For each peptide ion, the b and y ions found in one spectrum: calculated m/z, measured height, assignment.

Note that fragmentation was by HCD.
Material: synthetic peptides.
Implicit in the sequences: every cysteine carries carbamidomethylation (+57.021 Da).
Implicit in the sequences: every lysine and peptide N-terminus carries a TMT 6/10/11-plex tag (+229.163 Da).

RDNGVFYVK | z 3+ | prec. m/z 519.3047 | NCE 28
	376.276 | 100 [y1]
	475.344 | 98 [y2]
	459.753 | 91 [b6^2]
	541.285 | 88 [b7^2]
	386.219 | 59 [b5^2]
	638.407 | 55 [y3]
	251.153 | 37 [b2^2]
	590.819 | 34 [b8^2]
	785.476 | 34 [y4]
	336.685 | 20 [b4^2]
	308.174 | 14 [b3^2]
	771.431 | 13 [b5]
	918.500 | 10 [b6]
	319.707 | 8 [y3^2]
	393.242 | 8 [y4^2]
	1055.609 | 6 [y7]
	1081.563 | 6 [b7]
	238.176 | 3 [y2^2]
	386.271 | 3 [b1]
	672.363 | 3 [b4]
	941.566 | 3 [y6]
	193.639 | 2 [b1^2]

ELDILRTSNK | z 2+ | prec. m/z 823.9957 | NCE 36
	530.837 | 100 [y7^2]
	587.324 | 82 [b3]
	644.893 | 51 [y9^2]
	1060.668 | 45 [y7]
	359.213 | 32 [b1]
	678.398 | 27 [y4]
	376.276 | 24 [y1]
	1288.779 | 20 [y9]
	472.297 | 17 [b2]
	700.408 | 17 [b4]
	577.351 | 15 [y3]
	813.492 | 15 [b5]
	1175.695 | 15 [y8]
	1271.716 | 12 [b9]
	636.361 | 10 [b9^2]
	969.593 | 10 [b6]
	947.584 | 9 [y6]
	490.319 | 7 [y2]
	834.500 | 7 [y5]
	474.295 | 5 [y6^2]
	1157.673 | 5 [b8]
	535.824 | 4 [b7^2]
	485.300 | 3 [b6^2]
	1070.641 | 3 [b7]

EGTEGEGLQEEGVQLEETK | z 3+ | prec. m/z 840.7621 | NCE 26
	735.409 | 100 [y4]
	477.323 | 56 [y2]
	606.366 | 54 [y3]
	848.493 | 54 [y5]
	376.276 | 51 [y1]
	1002.494 | 47 [b8]
	976.551 | 44 [y6]
	832.389 | 37 [b6]
	1130.553 | 32 [b9]
	889.410 | 31 [b7]
	646.325 | 19 [b4]
	1132.641 | 18 [y8]
	488.779 | 15 [y6^2]
	1259.595 | 13 [b10]
	1388.638 | 13 [b11]
	1445.659 | 12 [b12]

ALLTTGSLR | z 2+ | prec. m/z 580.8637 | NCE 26
	175.119 | 100 [y1]
	873.524 | 84 [b7]
	860.520 | 75 [y8]
	301.207 | 74 [b1]
	414.291 | 55 [b2]
	747.436 | 54 [y7]
	527.375 | 46 [b3]
	986.608 | 46 [b8]
	634.352 | 42 [y6]
	628.423 | 35 [b4]
	786.492 | 29 [b6]
	729.471 | 26 [b5]
	533.304 | 15 [y5]
	288.203 | 13 [y2]
	432.257 | 8 [y4]